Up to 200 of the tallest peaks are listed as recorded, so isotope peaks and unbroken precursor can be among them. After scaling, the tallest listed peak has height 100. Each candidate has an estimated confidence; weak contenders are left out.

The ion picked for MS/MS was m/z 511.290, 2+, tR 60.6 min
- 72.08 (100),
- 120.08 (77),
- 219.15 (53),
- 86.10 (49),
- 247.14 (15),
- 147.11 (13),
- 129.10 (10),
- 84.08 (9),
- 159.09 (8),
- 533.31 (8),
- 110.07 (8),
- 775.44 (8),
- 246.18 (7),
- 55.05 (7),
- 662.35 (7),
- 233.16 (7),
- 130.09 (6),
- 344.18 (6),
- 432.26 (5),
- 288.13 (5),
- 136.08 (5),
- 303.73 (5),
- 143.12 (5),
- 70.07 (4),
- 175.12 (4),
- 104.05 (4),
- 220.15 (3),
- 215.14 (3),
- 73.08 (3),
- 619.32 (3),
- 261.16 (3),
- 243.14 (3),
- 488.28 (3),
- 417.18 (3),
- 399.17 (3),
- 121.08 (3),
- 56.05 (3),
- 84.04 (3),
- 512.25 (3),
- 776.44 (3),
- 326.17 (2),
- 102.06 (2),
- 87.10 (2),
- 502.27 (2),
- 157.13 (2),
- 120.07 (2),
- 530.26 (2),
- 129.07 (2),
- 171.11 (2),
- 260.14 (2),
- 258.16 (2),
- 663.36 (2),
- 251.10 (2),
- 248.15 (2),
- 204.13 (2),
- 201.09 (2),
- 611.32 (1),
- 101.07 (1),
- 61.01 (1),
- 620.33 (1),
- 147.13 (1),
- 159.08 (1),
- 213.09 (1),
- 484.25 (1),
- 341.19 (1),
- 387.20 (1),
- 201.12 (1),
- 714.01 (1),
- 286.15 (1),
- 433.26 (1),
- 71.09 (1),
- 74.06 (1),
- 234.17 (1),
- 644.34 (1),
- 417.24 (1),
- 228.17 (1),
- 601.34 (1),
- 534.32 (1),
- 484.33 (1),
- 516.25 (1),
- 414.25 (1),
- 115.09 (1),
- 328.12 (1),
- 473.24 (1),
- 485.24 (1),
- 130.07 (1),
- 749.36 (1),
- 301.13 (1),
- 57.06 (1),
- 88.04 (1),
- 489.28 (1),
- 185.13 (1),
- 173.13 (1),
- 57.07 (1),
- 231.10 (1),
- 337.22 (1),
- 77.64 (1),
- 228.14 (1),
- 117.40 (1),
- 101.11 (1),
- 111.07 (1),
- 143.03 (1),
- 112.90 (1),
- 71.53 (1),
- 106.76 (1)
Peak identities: 72.08 is V immonium; 120.08 is F immonium; 219.15 is a2; 86.10 is L/I immonium; 247.14 is b2; 147.11 is y1; 129.10 is y1-H2O; 84.08 is K-NH3 immonium; 159.09 is W immonium; 533.31 is y4; 775.44 is y6; 246.18 is y2; 662.35 is y5; 233.16 is int FL-CO; 130.09 is y1-NH3; 344.18 is int LET; 432.26 is y3; 288.13 is int TW; 220.15 is a2 iso1; 215.14 is int LE-CO; 73.08 is V immonium iso1; 261.16 is int FL; 243.14 is int LE; 417.18 is int ETW; 399.17 is int ETW-H2O; 121.08 is F immonium iso1; 84.04 is E-H2O immonium; 776.44 is y6 iso1; 326.17 is int LET-H2O; 102.06 is E immonium; 87.10 is L/I immonium iso1; 530.26 is int LETW; 260.14 is int TW-CO; 663.36 is y5 iso1; 248.15 is b2 iso1; 213.09 is int ET-H2O; 387.20 is int TWV; 433.26 is y3 iso1; 74.06 is T immonium; 234.17 is int FL-CO iso1; 644.34 is y5-H2O; 228.17 is y2-H2O; 231.10 is int ET; 101.11 is K immonium
Candidates:
1) VFLETWVK [0.99]
Mods: none; Molecular formula: C51H76N10O12; Calculated monoisotopic mass: 1020.5644 Da; Share of listed intensity explained: 80%; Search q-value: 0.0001; Neutral mass: 1020.565 Da; Order not shown by the fragments: V1-F2

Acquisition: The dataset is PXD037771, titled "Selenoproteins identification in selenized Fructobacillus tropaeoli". Organism: Fructobacillus tropaeoli. Recorded for this sample: strain: CRL 2034; material: cell-free extract; medium: MRSf; time: 24 h growth; extract: size-exclusion chromatography selenium peak fraction, trypsin digest. Peptides were generated by digestion with trypsin. How were the spectra acquired? On Q Exactive HF, using HCD.